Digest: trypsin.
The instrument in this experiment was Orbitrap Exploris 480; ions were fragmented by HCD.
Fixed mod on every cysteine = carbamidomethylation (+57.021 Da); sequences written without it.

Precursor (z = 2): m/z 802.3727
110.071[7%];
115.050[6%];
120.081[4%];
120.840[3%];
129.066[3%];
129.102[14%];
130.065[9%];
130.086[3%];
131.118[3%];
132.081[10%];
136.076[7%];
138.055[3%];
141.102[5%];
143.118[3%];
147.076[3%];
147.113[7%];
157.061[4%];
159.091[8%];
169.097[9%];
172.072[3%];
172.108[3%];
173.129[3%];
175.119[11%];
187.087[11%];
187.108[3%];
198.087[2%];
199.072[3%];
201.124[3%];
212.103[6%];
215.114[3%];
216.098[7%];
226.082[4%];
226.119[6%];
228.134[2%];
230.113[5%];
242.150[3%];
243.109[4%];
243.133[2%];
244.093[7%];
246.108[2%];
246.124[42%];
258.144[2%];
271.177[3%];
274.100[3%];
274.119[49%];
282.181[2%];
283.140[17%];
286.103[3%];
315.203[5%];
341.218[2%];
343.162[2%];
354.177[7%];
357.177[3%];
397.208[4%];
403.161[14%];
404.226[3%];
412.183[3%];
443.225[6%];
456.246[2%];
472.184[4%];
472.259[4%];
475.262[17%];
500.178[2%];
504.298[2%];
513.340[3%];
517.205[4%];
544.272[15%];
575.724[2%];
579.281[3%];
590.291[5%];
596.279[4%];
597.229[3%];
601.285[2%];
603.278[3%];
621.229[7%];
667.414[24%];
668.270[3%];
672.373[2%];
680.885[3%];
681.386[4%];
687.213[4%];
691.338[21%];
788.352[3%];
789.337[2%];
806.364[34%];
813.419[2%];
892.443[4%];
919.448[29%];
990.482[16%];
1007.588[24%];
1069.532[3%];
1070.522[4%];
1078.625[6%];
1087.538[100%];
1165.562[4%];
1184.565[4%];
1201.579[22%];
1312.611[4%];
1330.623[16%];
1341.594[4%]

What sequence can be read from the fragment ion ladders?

Neutral precursor mass: 1602.731 Da, from m/z 802.3727 at charge 2+.

y series, reading in from the C-terminus, initial value water plus a proton (19.018):
y1 175.119: +156.101 = R
y3 404.226: +229.107 = a gap that could be Q + T
y4 475.262: +71.036 = A
y5 590.291: +115.029 = D
y6 691.338: +101.047 = T
y7 806.364: +115.026 = D
y8 919.448: +113.084 = L/I
y9 990.482: +71.034 = A
y10 1087.538: +97.056 = P
y11 1201.579: +114.041 = N
y12 1330.623: +129.044 = E
Difference between MH+ and the last y ion: 273.12 = a gap that could be C(+57.02) + L/I, or S + W

The b series goes from the N-terminus, and its starting value is a proton (1.007):
b2 274.119: +273.112 = a gap that could be C(+57.02) + L/I, or S + W
b3 403.161: +129.042 = E
b4 517.205: +114.044 = N

These steps get as far as [273.112 Da]ENPALDTDA[229.107 Da]R, leaving the gaps open. L stands for leucine or isoleucine, which have the same mass.

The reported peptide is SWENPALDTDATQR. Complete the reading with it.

273.112 = SW (calculated 273.111)
229.107 = TQ (calculated 229.106)
Calculated mass 1602.727 Da; observed 1602.731 Da.

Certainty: very strong, 99%
Explained peaks:
  141.102 internal-PA-CO
  159.091 Imm-W
  169.097 internal-PA
  175.119 y1+
  212.103 internal-NP
  216.098 internal-EN-CO
  226.082 internal-EN-H2O
  230.113 internal-TQ
  244.093 internal-EN
  246.124 a2+
  274.119 b2+
  282.181 internal-PAL
  283.140 internal-NPA
  397.208 internal-PALD
  403.161 b3+
  404.226 y3+
  412.183 internal-ENPA
  475.262 y4+
  500.178 b4-NH3+
  517.205 b4+
  544.272 y10++
  590.291 y5+
  597.229 b5-NH3+
  668.270 b6-NH3+
  691.338 y6+
  788.352 y7-H2O+
  789.337 y7-NH3+
  806.364 y7+
  919.448 y8+
  990.482 y9+
  1069.532 y10-H2O+
  1087.538 y10+
  1184.565 y11-NH3+
  1201.579 y11+
  1312.611 y12-H2O+
  1330.623 y12+